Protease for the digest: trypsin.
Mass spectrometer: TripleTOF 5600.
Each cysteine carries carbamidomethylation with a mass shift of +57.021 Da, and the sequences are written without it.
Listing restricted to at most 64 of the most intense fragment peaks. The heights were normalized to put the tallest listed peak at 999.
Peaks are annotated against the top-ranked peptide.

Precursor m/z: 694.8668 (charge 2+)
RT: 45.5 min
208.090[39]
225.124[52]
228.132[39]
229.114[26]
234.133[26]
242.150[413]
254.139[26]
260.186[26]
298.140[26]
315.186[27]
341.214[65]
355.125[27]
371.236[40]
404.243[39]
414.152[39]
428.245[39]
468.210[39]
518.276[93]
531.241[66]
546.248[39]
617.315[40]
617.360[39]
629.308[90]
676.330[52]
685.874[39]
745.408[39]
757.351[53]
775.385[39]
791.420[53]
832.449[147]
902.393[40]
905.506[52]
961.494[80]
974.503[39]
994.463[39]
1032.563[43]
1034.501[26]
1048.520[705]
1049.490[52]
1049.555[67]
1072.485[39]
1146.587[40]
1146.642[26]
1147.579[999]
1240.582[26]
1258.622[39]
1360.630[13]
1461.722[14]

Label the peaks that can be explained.
y4 (518.276) | y5 (617.360) | y6 (745.408) | y7 (832.449) | y8 (961.494) | y9 (1048.520) | y10 (1147.579) | b2 (242.150) | b3 (341.214) | b4 (428.245) | y3-H2O (371.236) | y11-NH3 (1258.622) | y11-H2O²⁺ (629.308) | b2-NH3 (225.124) | precursor-H2O²⁺ (685.874)

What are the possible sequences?
1) LQVSESQVEELK - confident

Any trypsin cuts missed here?
The peptide contains none.

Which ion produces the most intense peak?
m/z 1147.579 is identified as y10, representing the last 10 residues (VSESQVEELK), charge 1+.

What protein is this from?
C1q domain-containing protein (A0A8L0DQ54), residues 53 to 64.